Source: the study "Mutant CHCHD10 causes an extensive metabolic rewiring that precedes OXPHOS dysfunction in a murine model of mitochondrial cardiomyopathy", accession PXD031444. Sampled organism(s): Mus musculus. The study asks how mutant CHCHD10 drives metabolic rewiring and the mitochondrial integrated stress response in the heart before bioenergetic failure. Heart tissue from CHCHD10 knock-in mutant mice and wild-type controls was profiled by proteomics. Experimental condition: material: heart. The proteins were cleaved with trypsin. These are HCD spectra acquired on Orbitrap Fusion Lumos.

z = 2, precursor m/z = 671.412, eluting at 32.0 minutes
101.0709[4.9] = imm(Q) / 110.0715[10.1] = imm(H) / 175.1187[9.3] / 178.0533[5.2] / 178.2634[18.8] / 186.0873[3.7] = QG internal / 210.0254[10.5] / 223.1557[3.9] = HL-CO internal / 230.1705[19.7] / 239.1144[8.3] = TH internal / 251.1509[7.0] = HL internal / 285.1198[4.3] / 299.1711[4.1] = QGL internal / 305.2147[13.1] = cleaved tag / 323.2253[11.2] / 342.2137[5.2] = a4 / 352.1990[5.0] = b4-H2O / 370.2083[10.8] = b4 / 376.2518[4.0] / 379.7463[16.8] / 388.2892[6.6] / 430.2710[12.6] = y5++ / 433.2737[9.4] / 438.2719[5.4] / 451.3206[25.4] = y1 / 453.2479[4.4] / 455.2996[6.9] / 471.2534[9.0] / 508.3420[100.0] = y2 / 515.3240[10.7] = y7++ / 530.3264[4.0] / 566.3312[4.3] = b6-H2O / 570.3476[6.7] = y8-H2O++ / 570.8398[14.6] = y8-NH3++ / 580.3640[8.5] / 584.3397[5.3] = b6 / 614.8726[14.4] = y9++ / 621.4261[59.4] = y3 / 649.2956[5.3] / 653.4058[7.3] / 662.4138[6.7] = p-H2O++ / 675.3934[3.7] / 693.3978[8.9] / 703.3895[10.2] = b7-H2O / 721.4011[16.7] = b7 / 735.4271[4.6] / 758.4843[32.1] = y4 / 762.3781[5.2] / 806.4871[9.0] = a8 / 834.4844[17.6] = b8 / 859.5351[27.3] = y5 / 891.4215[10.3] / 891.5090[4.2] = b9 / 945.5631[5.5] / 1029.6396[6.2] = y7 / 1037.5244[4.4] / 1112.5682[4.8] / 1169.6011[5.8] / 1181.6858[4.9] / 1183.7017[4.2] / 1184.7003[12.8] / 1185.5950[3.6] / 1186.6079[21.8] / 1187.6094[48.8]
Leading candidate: LAQGLTHLGK[TMTpro] (prob. 0.99)
Calculated monoisotopic mass: 1340.8101 Da
Share of listed intensity explained: 59%
Cleavages seen: 8 of 9
Organism: Mus musculus
Observed mass: 1340.809 Da
Order not shown by the fragments: A2-Q3